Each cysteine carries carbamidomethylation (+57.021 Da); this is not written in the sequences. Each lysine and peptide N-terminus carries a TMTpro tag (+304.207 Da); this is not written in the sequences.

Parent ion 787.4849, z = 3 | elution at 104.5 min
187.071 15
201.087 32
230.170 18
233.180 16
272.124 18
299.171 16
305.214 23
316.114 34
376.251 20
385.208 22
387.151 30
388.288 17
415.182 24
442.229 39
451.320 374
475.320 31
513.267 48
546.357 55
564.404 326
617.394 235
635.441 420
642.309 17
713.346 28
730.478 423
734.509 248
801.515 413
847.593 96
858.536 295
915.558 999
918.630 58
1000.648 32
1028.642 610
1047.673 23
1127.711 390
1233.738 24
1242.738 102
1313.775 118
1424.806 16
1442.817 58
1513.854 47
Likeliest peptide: AVAAIAGGLVDAEALVALK
ID confidence: 99%
Modifications: only the fixed ones
Chemical formula: C95[13C]14H188N22[15N]4O30
Bond coverage: 18 of 18
From protein: NADH-ubiquinone oxidoreductase 75 kDa subunit, mitochondrial (Ndufs1, Q66HF1)
Position in protein: 337-355
Species: Rattus norvegicus
Stretches of unproven order: none
Ions assigned: b(8) (915.56), b(9) (1028.64), b(5) (730.48), y(3) (635.44), b(6) (801.52), b(10) (1127.71), y(1) (451.32), y(2) (564.40), b(7) (858.54), y(4) (734.51), b(4) (617.39), b(12) (1313.78), b(11) (1242.74), y(5) (847.59), y(6) (918.63), b(13) (1442.82), b(3) (546.36), b(14) (1513.85), internal DAE (316.11), a(9) (1000.65), internal AE (201.09), b(2) (475.32), internal DAEA (387.15), internal VDAE (415.18), y(9) (1233.74), whole tag (305.21), y(7) (1047.67), internal GLVD (385.21), b(1) (376.25), internal AEA (272.12), internal IAGG (299.17), b(13)-H2O (1424.81), internal DA (187.07)

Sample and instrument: Sample from Rattus norvegicus. Sample conditions: material: hippocampus; time: aged (70 weeks old at start); tmt mix: ethanol gavage and water gavage rats; fraction: 14. Enzymatic digestion was performed using trypsin. Measured on Q Exactive HF.